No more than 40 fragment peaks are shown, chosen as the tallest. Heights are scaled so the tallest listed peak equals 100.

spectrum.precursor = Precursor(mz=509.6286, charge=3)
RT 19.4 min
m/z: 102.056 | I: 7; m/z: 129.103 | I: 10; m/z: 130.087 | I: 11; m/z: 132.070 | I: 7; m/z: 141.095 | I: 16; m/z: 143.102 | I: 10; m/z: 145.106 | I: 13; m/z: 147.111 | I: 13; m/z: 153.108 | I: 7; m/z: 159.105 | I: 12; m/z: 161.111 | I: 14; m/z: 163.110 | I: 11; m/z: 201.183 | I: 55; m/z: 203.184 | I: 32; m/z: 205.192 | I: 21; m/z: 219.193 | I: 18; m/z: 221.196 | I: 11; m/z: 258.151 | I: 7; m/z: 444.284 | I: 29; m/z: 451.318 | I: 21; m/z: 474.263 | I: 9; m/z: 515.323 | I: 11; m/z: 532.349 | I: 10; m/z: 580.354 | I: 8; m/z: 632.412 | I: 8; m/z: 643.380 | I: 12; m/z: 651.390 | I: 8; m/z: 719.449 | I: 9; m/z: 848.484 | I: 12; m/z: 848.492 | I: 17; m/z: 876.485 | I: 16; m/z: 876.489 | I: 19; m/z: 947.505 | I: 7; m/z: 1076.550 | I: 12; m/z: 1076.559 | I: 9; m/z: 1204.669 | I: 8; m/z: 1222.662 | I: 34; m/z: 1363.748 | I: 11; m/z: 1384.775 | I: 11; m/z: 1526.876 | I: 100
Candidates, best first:
- (+304.21)-RAQSEAEK(+304.21)	confident
Molecular formula: C50[13C]14H111N19[15N]2O21; Theoretical neutral mass: 1525.8674 Da; Precursor mass error: -2.2 ppm; Cleavages seen: 4 of 7; Stretches of unproven order: R1-A2, Q3-E5
Ion assignments: {"451.318": "y1", "580.354": "y2", "651.390": "y3", "532.349": "b2", "876.485": "b5", "947.505": "b6", "474.263": "b6++", "1076.559": "b7", "515.323": "b2-NH3", "643.380": "b3-NH3", "632.412": "a3", "848.484": "a5", "1526.876": "prec", "102.056": "Imm-E"}

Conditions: The specimen is from Homo sapiens. Conditions of this sample: strain: Calu-3; material: cells. Digestion was done with trypsin. Acquisition was done on TripleTOF 5600.